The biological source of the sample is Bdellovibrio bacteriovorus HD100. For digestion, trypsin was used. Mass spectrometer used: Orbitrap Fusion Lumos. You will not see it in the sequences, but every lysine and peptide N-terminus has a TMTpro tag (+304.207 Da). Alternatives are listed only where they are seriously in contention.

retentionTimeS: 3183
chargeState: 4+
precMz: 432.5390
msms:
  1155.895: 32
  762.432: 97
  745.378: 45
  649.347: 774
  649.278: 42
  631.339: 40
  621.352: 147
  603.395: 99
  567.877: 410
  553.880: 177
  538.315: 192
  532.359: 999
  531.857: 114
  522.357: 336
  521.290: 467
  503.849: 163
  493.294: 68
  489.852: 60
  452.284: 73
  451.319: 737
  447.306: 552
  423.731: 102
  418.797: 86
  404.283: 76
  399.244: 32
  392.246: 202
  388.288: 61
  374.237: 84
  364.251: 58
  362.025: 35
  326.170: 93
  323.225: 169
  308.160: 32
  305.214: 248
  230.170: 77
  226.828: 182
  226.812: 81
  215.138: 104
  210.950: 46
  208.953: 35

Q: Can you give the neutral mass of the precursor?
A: Subtract 1.00728 from the m/z and multiply the result by 4: 1726.127 Da.

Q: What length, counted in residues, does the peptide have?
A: Its length is 9 residues.

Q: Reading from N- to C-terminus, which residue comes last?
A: Lysine, written K.

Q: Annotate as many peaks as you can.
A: {"305.21": "whole tag", "404.28": "b1", "418.80": "b2++", "447.31": "b3++", "451.32": "y1", "503.85": "b4++", "522.36": "y2", "532.36": "b5++", "567.88": "b6++", "603.40": "b7++"}

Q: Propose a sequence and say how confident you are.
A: VKGLGAAAK [99%]

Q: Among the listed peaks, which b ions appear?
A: b1, b2, b3, b4, b5, b6 and b7.

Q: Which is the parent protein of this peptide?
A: Elongation factor Ts (tsf, P61331), residues 42 to 50.

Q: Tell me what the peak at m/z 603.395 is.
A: m/z 603.395 = b7++; the first 7 residues (VKGLGAA), charge 2+.

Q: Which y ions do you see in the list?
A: y1 and y2.